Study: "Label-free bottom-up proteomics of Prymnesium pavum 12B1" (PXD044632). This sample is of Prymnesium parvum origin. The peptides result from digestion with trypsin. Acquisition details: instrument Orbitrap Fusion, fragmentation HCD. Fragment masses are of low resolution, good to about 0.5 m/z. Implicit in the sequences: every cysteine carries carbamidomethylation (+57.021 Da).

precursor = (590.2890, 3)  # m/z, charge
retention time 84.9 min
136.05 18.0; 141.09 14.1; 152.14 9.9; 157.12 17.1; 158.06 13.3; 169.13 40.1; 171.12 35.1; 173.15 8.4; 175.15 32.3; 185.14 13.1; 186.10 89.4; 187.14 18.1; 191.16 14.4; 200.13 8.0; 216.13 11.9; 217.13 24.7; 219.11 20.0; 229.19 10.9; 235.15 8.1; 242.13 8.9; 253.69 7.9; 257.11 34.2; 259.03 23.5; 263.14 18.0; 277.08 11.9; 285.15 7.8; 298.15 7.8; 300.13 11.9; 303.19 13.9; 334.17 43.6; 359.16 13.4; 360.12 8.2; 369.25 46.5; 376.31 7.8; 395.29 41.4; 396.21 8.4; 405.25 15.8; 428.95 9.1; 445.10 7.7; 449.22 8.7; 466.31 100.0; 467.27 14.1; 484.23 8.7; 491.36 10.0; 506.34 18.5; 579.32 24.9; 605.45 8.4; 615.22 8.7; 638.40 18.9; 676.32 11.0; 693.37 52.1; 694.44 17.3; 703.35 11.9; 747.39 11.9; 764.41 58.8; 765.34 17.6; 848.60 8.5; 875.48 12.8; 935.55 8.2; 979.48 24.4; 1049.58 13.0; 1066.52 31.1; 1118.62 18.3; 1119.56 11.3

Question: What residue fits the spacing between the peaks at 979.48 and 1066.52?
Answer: Delta = 87.04; match: serine (S) (residue mass 87.03).

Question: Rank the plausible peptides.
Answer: GQAFDALSSQANIAGYR 99%

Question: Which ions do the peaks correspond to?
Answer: 466.31 (y(4)), 186.10 (b(2)), 764.41 (y(7)), 693.37 (y(6)), 395.29 (y(3)), 257.11 (b(3)), 175.15 (y(1)), 1066.52 (y(10)), 579.32 (y(5)), 979.48 (y(9)), 136.05 (Imm-Y), 765.34 (y(7) 13C), 694.44 (y(6) 13C), 157.12 (y(1)-H2O), 467.27 (y(4) 13C), 875.48 (y(8)-NH3), 747.39 (y(7)-NH3), 703.35 (b(7)), 676.32 (y(6)-NH3), 229.19 (a(3)), 449.22 (y(4)-NH3), 396.21 (y(3) 13C), 376.31 (a(4))

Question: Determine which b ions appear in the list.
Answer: b2, b3 and b7.

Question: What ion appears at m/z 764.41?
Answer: m/z 764.41 is due to y(7), that is, the last 7 residues (ANIAGYR), charge 1+.

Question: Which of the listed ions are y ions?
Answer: y1, y3, y4, y5, y6, y7, y9 and y10.